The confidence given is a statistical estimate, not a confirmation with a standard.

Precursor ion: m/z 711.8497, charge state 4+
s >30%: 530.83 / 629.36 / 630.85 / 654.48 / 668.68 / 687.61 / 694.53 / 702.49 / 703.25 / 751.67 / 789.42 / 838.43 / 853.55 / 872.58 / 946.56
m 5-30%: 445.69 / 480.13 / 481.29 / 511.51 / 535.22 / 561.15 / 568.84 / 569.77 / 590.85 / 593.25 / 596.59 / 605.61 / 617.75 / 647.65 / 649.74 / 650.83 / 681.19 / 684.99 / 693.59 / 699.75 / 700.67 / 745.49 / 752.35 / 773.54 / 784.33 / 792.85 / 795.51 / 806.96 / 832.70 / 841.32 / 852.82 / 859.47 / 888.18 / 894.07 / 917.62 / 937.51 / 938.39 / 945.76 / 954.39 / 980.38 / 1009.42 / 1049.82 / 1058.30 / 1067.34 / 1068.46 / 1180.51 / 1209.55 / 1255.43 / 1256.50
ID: VMTHDSIGLGEDGPTHQPIEHLASFR
ID confidence: very high, 99%
Elemental formula: C123H190N36O40S | Explained intensity: 29% | Protein: transketolase (KP509_07G039000, A0A8T2UDM8) | Organism: Ceratopteris richardii | Peptide ends: one end was not made by the enzyme
Ion assignments: 530.83 is y14 3+, 838.43 is y23 3+, 751.67 is b21 3+, 789.42 is b22 3+, 668.68 is y18 3+, 480.13 is y4, 1058.30 is b20 2+, 795.51 is y14 2+, 852.82 is y15 2+, 841.32 is b8, 784.33 is b7, 593.25 is y5, 954.39 is b9, 1255.43 is b12, 917.62 is y16 2+, 481.29 is y4 isotope, 859.47 is y7, 1256.50 is b12 isotope

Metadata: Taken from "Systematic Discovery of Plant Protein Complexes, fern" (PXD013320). Sample origin: Ceratopteris richardii. Sample details: run type: fraction series; material: frond extract; extract: native extract, size exclusion chromatography. Digestion enzyme: trypsin. The instrument was Orbitrap Fusion. Low-resolution MS/MS; allow 0.5 m/z on fragment masses.